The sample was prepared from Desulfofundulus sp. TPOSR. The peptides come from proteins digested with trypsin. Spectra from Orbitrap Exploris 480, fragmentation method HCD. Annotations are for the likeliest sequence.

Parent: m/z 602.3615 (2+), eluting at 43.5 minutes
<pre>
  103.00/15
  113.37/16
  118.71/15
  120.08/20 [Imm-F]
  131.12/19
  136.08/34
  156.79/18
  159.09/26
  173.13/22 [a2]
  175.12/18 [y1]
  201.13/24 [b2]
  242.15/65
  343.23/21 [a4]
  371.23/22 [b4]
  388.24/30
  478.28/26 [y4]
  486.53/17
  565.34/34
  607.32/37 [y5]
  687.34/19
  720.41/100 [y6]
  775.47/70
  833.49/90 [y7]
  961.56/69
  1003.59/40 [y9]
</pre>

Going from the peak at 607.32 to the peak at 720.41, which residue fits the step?
The step is 113.09; leucine or isoleucine (L/I) has residue mass 113.08 and matches it.

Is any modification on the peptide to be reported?
No reportable modification.

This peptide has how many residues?
A total of 11 residues.

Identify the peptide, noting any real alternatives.
LSGLILEFVGR
Confidence in the match: 0.99

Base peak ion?
Assignment for m/z 720.41: y6, i.e. the last 6 residues (LEFVGR), charge 1+.

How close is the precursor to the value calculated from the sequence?
Theoretical m/z = 602.3584, thus error = +5.1 ppm.